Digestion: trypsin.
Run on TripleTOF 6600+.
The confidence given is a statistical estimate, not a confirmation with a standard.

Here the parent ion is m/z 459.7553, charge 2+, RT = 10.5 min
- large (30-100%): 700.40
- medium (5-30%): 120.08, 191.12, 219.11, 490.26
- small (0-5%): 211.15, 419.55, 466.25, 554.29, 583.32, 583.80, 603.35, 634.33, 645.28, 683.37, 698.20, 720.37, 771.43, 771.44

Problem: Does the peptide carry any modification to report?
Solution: No, none.

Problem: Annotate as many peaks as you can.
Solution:
700.40	y6
191.12	a2
219.11	b2
120.08	F immonium
490.26	y4
603.35	y5
771.44	y7
683.37	y6-17
211.15	int. PL
554.29	int. PLNQT

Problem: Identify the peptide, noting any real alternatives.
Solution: FAPLNQTK
Confidence in the match: very high, 99%

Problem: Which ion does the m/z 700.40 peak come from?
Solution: m/z 700.40 is assigned as y6, that is, the last 6 residues (PLNQTK), charge 1+.